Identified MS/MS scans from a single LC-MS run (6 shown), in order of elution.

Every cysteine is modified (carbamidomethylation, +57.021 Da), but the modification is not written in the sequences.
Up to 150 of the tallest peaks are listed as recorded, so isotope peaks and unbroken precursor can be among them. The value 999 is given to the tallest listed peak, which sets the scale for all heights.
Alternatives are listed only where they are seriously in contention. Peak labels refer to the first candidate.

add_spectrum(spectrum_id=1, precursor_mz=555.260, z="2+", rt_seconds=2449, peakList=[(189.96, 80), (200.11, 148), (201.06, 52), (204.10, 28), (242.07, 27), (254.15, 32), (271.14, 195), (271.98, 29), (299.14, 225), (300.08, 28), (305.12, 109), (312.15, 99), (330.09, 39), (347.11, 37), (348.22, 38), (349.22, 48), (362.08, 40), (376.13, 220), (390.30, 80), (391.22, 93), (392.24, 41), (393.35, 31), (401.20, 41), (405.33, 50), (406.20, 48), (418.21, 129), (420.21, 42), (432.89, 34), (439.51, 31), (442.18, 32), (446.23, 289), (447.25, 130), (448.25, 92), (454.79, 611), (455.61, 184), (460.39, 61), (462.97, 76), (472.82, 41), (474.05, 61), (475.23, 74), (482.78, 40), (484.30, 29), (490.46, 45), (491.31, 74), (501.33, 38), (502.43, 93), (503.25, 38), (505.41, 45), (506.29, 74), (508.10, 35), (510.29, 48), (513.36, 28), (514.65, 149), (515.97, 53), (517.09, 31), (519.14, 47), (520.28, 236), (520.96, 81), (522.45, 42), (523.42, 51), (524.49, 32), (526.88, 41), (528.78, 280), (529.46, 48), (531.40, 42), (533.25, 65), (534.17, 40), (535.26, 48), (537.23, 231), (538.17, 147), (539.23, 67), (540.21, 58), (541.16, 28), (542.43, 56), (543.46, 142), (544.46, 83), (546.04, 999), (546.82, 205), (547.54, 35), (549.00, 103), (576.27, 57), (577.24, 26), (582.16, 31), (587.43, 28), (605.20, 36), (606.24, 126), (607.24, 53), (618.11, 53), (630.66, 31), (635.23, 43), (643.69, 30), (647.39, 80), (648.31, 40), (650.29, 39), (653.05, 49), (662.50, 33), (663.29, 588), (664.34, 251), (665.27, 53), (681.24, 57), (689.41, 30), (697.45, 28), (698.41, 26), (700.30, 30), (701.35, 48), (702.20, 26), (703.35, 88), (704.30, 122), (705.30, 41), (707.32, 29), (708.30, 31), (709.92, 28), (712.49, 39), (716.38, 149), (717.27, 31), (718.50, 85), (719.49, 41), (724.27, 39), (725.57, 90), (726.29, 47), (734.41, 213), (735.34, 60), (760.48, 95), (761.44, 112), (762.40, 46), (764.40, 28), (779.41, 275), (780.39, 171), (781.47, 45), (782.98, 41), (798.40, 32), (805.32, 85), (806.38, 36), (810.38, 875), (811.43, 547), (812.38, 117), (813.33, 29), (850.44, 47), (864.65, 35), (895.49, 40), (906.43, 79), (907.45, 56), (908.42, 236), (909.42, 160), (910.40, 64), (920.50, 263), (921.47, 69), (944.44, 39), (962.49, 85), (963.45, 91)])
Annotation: 204.10 -> y2 +GK, 647.39 -> y7, 734.41 -> y8 +S, 920.50 -> y10 +DA, 189.96 -> b1 +[+42.0106]-M[+15.9949], 635.23 -> b6, 805.32 -> b8 +VA, 906.43 -> b9 +T, 963.45 -> b10 +G, 305.12 -> b2 or y3, 376.13 -> b3 or y4, 716.38 -> y8-H2O or b7-H2O, 546.04 -> parent-H2O²⁺, 648.31 -> y7 M+1, 735.34 -> y8 M+1, 806.38 -> b8 M+1, 907.45 -> b9 M+1, 921.47 -> y10 M+1
Best candidate: [+42.0106]-M[+15.9949]DASATVATGK - 99%
Explained intensity: 18%

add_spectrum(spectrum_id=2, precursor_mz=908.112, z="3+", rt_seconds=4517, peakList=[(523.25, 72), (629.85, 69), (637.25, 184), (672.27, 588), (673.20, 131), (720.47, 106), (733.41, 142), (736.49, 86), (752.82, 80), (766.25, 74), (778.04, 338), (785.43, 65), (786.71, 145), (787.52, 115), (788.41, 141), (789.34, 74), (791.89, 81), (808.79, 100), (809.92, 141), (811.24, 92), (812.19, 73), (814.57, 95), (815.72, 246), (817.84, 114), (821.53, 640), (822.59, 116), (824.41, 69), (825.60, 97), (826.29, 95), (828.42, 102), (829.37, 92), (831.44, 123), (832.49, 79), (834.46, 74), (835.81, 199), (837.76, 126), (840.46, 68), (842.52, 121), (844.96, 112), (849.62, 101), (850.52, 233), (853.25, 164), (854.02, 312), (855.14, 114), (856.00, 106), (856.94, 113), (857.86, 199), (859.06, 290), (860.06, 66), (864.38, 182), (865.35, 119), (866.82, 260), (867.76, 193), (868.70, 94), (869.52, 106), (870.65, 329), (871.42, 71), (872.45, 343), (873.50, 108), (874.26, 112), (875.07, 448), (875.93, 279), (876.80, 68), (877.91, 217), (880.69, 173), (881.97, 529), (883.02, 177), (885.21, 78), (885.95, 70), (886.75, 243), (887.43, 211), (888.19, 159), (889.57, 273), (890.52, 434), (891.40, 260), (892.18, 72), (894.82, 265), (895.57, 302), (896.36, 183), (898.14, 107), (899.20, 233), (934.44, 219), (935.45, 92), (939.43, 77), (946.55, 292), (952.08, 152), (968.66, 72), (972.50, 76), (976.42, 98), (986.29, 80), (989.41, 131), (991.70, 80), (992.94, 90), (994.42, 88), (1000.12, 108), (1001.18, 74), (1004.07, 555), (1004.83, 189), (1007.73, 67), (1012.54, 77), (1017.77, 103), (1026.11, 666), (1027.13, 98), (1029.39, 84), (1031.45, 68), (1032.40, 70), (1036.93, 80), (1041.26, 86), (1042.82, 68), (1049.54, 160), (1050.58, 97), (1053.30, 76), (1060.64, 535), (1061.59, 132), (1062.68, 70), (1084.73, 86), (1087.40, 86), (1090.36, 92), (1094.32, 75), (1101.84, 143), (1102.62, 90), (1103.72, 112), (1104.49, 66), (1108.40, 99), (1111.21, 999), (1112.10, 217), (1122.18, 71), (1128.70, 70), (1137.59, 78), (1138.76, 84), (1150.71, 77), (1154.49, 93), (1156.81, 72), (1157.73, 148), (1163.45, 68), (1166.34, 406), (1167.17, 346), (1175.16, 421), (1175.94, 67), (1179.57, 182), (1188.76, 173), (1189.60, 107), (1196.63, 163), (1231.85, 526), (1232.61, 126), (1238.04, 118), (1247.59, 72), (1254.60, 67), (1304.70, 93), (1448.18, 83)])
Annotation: 672.27 -> y6, 934.44 -> y8 +FD, 1049.54 -> y9 +D, 1196.63 -> y10 +F, 720.47 -> y12²⁺ +DK, 946.55 -> y16²⁺, 1004.07 -> y17²⁺ +D, 1060.64 -> y18²⁺ +I, 1111.21 -> y19²⁺ +T, 1175.16 -> y20²⁺ +Q, 1231.85 -> y21²⁺ +I, 821.53 -> y21³⁺, 870.65 -> y22³⁺ +F, 831.44 -> b7, 1154.49 -> b10 +ADH, 968.66 -> b16²⁺, 1026.11 -> b17²⁺ +D, 1188.76 -> b20²⁺ +PLD, 1238.04 -> b21²⁺ +V, 1031.45 -> y9-H2O, 1137.59 -> b10-NH3, 673.20 -> y6 M+1, 832.49 -> b7 M+1, 935.45 -> y8 M+1, 1050.58 -> y9 M+1
Best candidate: LFIQTIDADHEDKFDFDPLDVTK - 99%
Explained intensity: 30%

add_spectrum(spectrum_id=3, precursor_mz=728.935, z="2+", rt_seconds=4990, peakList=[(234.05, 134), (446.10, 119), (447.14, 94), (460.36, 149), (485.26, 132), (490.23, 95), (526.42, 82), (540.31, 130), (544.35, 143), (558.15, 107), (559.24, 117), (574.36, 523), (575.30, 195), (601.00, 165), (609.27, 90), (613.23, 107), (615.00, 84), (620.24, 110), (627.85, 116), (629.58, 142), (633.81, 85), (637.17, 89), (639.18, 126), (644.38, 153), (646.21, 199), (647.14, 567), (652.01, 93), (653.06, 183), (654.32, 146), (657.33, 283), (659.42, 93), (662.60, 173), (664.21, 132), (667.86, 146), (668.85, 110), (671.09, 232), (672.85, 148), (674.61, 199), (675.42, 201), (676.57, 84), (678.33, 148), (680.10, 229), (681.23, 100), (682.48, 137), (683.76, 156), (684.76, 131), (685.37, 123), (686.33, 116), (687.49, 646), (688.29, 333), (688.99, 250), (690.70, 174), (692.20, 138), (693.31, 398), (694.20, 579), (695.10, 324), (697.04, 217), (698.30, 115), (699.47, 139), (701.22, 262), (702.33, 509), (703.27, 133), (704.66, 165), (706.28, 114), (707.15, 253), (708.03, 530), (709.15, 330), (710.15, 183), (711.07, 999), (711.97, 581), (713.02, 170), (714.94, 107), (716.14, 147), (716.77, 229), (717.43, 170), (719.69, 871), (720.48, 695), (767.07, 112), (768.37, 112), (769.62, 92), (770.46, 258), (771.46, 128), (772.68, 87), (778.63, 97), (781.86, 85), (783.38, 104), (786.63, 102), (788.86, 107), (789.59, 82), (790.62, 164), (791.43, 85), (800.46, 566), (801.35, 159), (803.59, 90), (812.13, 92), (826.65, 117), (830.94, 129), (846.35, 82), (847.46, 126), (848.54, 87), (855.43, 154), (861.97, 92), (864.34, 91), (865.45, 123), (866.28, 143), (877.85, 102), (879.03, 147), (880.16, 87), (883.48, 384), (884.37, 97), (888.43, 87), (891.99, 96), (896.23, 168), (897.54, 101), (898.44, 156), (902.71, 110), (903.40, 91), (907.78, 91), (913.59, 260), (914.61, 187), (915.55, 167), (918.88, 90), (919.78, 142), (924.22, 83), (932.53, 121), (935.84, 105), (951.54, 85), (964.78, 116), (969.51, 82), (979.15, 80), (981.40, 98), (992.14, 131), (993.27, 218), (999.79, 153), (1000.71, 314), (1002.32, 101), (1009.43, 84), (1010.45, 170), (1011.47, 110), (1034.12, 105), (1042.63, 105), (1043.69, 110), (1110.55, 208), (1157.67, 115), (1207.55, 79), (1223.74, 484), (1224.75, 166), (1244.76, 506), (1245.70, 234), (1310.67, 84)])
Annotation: 460.36 -> y4, 574.36 -> y5 +N, 687.49 -> y6 +I, 800.46 -> y7 +I, 913.59 -> y8 +I, 1042.63 -> y9 +E, 1157.67 -> y10 +D, 1244.76 -> y11 +S, 544.35 -> b5, 657.33 -> b6 +I, 770.46 -> b7 +I, 883.48 -> b8 +I, 1110.55 -> b10 +NL, 1223.74 -> b11 +L, 1310.67 -> b12 +S, 719.69 -> parent-H2O²⁺, 575.30 -> y5 M+1, 688.29 -> y6 M+1, 771.46 -> b7 M+1, 801.35 -> y7 M+1, 884.37 -> b8 M+1, 914.61 -> y8 M+1, 1224.75 -> b11 M+1, 1245.70 -> y11 M+1
Best candidate: LVSDEIIINLLSK - 99%
Explained intensity: 26%

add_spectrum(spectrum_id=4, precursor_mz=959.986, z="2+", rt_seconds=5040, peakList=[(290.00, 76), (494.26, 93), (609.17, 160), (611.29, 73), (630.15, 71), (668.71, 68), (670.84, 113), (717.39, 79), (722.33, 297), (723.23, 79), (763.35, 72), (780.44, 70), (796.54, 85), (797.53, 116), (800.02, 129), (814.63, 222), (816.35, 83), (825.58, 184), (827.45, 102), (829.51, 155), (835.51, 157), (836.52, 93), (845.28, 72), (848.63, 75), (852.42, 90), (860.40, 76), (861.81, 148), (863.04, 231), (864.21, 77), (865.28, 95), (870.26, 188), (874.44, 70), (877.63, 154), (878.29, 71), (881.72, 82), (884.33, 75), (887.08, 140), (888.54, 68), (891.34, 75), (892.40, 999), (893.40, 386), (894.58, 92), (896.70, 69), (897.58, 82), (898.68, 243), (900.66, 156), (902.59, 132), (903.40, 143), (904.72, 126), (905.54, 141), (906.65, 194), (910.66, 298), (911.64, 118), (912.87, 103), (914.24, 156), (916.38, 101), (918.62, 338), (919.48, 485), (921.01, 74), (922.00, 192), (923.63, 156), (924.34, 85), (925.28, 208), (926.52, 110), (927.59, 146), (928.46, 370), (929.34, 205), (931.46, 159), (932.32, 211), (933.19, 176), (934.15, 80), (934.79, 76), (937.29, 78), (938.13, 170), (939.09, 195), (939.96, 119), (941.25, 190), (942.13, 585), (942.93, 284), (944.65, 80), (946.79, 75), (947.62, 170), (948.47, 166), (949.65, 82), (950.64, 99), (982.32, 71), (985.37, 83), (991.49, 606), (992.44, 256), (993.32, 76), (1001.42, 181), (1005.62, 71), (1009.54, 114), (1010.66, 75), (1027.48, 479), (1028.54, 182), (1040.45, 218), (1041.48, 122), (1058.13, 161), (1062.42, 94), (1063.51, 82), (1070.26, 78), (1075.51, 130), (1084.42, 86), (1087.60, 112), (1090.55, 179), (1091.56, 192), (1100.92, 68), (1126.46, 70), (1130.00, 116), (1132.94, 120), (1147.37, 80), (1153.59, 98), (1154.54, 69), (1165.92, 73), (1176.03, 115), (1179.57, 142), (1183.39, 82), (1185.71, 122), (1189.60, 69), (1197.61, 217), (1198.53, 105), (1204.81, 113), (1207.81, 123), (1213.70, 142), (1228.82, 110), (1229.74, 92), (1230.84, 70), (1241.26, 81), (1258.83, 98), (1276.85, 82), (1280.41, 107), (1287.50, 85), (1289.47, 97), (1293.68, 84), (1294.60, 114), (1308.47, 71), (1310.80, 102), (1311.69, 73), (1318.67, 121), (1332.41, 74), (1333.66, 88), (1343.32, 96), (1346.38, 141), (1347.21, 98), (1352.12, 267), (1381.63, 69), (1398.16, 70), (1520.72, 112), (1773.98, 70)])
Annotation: 494.26 -> y4, 609.17 -> y5 +D, 722.33 -> y6 +I, 835.51 -> y7 +I, 892.40 -> y8 +G, 991.49 -> y9 +V, 1090.55 -> y10 +V, 1318.67 -> y12 +DL, 717.39 -> y13²⁺ +D, 1520.72 -> y14 +S, 931.46 -> y17²⁺ +ELV, 829.51 -> b8, 928.46 -> b9 +V, 1027.48 -> b10 +V, 1197.61 -> b12 +GI, 1310.80 -> b13 +I, 874.44 -> y8-H2O, 1009.54 -> b10-H2O, 1179.57 -> b12-H2O, 723.23 -> y6 M+1, 836.52 -> y7 M+1, 893.40 -> y8 M+1, 929.34 -> b9 M+1, 992.44 -> y9 M+1, 1010.66 -> b10-H2O M+1, 1028.54 -> b10 M+1, 1198.53 -> b12 M+1, 1311.69 -> b13 M+1
Best candidate: GELVSDDLVVGIIDEAM[+15.9949]K - 99%
Explained intensity: 28%

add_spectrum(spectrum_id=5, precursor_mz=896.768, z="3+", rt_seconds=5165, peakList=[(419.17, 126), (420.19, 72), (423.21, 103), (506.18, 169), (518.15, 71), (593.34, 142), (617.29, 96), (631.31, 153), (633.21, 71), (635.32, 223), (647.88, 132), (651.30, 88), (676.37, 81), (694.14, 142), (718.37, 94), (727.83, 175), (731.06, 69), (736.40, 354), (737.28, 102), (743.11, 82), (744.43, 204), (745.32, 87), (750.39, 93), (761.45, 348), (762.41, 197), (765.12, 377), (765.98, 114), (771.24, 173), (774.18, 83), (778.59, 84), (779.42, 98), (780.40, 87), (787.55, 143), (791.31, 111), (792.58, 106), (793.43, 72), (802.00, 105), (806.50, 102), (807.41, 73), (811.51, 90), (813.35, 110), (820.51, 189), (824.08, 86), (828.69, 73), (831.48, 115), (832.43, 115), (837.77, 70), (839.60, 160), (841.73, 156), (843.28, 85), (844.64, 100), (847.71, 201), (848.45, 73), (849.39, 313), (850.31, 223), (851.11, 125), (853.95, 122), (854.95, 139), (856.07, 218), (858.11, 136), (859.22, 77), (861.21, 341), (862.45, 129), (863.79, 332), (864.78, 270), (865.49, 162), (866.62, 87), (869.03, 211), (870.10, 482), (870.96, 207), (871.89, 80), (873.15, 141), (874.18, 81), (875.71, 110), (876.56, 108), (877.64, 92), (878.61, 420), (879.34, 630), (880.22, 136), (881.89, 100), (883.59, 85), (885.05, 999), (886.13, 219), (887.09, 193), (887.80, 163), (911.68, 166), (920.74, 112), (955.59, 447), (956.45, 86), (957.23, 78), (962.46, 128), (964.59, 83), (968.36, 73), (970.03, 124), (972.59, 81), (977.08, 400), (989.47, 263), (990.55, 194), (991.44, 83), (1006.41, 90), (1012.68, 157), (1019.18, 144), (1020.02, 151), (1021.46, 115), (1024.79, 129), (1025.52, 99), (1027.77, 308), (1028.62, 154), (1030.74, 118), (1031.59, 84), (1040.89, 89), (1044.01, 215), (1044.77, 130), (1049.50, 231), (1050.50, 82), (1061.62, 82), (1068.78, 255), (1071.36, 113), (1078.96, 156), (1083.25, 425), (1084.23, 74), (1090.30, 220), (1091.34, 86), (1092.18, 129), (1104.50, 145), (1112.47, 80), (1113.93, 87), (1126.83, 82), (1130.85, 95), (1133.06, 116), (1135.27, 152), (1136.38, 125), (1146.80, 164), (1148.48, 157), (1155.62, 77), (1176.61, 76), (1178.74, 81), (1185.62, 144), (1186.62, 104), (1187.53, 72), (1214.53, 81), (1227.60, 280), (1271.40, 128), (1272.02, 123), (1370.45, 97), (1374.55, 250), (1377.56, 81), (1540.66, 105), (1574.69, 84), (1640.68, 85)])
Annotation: 419.17 -> y4, 506.18 -> y5 +S, 635.32 -> y6 +E, 736.40 -> y7 +T, 849.39 -> y8 +L, 962.46 -> y9 +L, 1049.50 -> y10 +S, 964.59 -> y18²⁺, 761.45 -> b6, 989.47 -> b8 +DI, 1377.56 -> b12, 1540.66 -> b13 +Y, 820.51 -> b14²⁺ +V, 863.79 -> b15²⁺ +S, 977.08 -> b17²⁺ +LL, 1027.77 -> b18²⁺ +T, 1092.18 -> b19²⁺ +E, 617.29 -> y6-H2O, 955.59 -> y18-H2O²⁺, 518.15 -> b4-NH3, 1083.25 -> b19-H2O²⁺, 848.45 -> a7, 737.28 -> y7 M+1, 762.41 -> b6 M+1, 990.55 -> b8 M+1, 1050.50 -> y10 M+1
Best candidate: QDYQLIDITDDGYVSLLTESGNTK - 99%
Explained intensity: 24%

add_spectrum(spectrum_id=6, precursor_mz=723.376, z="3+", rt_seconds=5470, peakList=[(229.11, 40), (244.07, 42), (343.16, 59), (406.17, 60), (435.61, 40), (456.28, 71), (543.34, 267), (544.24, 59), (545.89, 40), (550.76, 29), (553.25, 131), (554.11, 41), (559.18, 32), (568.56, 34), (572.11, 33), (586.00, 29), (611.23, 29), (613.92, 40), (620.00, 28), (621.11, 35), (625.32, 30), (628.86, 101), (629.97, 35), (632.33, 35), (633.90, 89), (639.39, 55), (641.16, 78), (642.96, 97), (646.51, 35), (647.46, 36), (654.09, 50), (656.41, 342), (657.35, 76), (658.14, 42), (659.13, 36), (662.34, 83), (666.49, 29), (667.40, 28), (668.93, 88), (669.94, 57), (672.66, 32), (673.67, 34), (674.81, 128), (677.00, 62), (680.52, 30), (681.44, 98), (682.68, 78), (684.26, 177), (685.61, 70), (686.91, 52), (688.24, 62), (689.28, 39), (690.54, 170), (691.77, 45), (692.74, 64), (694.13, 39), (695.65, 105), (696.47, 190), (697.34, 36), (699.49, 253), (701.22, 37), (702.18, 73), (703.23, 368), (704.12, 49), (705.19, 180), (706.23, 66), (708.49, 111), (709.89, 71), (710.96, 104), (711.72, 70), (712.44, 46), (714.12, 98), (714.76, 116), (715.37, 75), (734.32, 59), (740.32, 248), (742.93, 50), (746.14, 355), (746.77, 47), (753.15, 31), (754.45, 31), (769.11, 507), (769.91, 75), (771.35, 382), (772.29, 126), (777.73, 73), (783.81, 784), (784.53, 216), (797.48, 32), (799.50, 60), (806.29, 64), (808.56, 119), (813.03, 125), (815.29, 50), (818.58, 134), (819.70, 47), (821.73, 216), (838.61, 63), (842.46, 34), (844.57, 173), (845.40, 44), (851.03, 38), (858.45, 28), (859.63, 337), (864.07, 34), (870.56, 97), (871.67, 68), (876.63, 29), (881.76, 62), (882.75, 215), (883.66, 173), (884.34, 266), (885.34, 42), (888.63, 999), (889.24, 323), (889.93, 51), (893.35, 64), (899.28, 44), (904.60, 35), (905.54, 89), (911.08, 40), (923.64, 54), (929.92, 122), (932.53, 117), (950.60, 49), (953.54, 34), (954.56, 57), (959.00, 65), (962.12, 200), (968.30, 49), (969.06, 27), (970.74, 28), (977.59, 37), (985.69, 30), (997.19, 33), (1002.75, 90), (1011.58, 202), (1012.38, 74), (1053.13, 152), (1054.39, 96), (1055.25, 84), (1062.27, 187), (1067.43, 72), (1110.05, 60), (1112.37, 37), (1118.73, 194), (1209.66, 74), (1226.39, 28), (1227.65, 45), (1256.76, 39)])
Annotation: 406.17 -> y4, 553.25 -> y5 +F, 684.26 -> y6 +M, 771.35 -> y7 +S, 884.34 -> y8 +L, 1227.65 -> y11 +DDL, 656.41 -> y18³⁺, 870.56 -> b8, 642.96 -> b12²⁺, 699.49 -> b13²⁺ +L, 808.56 -> b15²⁺ +SM, 932.53 -> b17²⁺ +FT, 1011.58 -> b19²⁺ +AS, 740.32 -> b7-NH3, 633.90 -> b12-H2O²⁺, 690.54 -> b13-H2O²⁺, 554.11 -> y5 M+1, 772.29 -> y7 M+1, 871.67 -> b8 M+1, 885.34 -> y8 M+1
Best candidate: TTKPTLDLADDLLSMFTASK - 99%
Explained intensity: 20%

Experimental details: The protein sample was treated with trypsin for digestion. Fragment ions were generated by CID. Fragments were measured at unit resolution, so match them within 0.5 m/z.